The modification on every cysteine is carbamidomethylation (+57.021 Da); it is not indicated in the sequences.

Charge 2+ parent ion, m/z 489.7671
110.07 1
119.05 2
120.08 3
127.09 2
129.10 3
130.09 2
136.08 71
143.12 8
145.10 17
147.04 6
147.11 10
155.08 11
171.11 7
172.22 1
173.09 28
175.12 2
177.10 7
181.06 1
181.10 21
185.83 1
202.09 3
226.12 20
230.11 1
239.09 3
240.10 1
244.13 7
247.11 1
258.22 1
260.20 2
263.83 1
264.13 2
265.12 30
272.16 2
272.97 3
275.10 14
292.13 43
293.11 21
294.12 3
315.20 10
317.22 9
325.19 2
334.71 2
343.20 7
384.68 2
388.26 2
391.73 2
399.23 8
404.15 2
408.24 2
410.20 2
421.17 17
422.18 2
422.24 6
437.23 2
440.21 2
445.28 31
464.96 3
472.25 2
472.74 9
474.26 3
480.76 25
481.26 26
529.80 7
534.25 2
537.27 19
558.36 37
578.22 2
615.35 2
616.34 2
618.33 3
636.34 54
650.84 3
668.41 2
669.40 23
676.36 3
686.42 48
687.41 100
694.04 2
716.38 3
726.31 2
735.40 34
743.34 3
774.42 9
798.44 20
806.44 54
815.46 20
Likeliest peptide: YQQ(+0.98)LGAGLK
Certainty: 95%
Could also be: none
Molecular formula: C44H71N11O14
Theoretical neutral mass: 977.5182 Da
Precursor error: +1.5 ppm
Bonds covered: 8 of 8
Protein: BMP/retinoic acid-inducible neural-specific protein 2 (BRINP2, Q9C0B6)
Position in protein: 372-380
Protein's organism: Homo sapiens
Explained peaks:
| m/z | ion |
|---|---|
| 129.10 | y1-18 |
| 130.09 | y1-17 |
| 136.08 | imm(Y) |
| 143.12 | internal-LG-28 |
| 147.11 | y1 |
| 171.11 | internal-LG |
| 260.20 | y2 |
| 264.13 | a2 |
| 275.10 | b2-17 |
| 292.13 | b2 |
| 317.22 | y3 |
| 388.26 | y4 |
| 404.15 | b3-17 |
| 408.24 | y8^2 |
| 421.17 | b3 |
| 445.28 | y5 |
| 480.76 | prec-18^2 |
| 481.26 | prec-17^2 |
| 534.25 | b4 |
| 558.36 | y6 |
| 687.41 | y7 |
| 798.44 | y8-17 |
| 815.46 | y8 |

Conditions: The sample was taken from Homo sapiens. Digest: trypsin. Fragmentation by HCD.